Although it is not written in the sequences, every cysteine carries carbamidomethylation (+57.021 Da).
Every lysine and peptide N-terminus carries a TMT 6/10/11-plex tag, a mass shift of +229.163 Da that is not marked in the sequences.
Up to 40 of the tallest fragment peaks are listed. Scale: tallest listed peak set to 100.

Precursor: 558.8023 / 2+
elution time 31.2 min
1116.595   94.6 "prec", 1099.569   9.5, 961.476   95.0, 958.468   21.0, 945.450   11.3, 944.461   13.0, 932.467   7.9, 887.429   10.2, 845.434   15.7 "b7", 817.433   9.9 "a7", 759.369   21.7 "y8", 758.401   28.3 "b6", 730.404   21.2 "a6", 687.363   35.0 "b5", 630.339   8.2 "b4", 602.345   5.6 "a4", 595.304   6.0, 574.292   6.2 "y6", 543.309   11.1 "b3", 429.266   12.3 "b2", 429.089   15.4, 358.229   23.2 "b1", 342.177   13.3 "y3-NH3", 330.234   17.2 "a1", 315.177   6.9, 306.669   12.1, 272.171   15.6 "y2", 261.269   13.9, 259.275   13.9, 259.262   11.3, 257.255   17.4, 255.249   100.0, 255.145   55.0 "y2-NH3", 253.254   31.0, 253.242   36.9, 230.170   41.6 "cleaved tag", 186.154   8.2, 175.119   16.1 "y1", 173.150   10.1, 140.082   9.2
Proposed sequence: QANSGASPR
P(correct): 99%
Alternative assignments: n/a
Modified residues: only the fixed ones | Elemental formula: C42[13C]4H78N15[15N]O16 | Precursor error: +1.3 ppm | Matched intensity: 50% | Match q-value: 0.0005 | Neutral mass: 1115.590 Da

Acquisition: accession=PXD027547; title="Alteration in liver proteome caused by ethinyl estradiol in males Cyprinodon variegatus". The sample was prepared from Cyprinodon variegatus. Proteins were cut into peptides with trypsin. Note that the instrument was LTQ Orbitrap Elite.